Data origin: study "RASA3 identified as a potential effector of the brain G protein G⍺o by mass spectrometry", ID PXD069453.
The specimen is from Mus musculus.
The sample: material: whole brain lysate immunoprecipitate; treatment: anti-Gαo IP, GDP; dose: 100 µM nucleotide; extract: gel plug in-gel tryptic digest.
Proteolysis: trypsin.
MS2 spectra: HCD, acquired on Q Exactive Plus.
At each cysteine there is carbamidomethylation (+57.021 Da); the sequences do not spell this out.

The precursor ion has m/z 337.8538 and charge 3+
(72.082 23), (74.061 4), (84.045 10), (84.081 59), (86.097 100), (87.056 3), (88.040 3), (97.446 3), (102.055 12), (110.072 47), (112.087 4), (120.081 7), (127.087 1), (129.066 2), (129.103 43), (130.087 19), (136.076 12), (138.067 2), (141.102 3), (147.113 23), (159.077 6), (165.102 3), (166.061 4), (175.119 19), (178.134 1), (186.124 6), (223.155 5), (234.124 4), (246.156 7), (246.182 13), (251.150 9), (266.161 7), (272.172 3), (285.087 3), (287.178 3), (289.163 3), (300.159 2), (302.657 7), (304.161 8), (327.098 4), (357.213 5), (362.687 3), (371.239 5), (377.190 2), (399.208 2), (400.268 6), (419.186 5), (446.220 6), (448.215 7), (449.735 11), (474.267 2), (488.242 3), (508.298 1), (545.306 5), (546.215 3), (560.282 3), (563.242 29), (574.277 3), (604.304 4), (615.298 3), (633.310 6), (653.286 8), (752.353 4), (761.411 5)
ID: LHKEEEVK (confidence 0.99)
Modified residues: none
Theoretical neutral mass: 1010.5397 Da
Share of listed intensity explained: 65%
Backbone bonds with an ion: 5 of 7
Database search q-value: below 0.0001
Source protein: Isoleucine--tRNA ligase, cytoplasmic (Iars1, Q8BU30)
Residues: 670-677
Order not shown by the fragments: none
Peak assignments: y1 147.113 | y1^2 74.061 | y2 246.182 | y5 633.310 | y6 761.411 | y7^2 449.735 | y7^3 300.159 | b2 251.150 | y1-H2O 129.103 | y1-NH3 130.087 | y3-H2O 357.213 | y5-H2O 615.298 | a2 223.155 | int. HK 266.161 | immonium V 72.082 | immonium E-H2O 84.045 | immonium K-NH3 84.081 | immonium L/I 86.097 | immonium E 102.055 | immonium H 110.072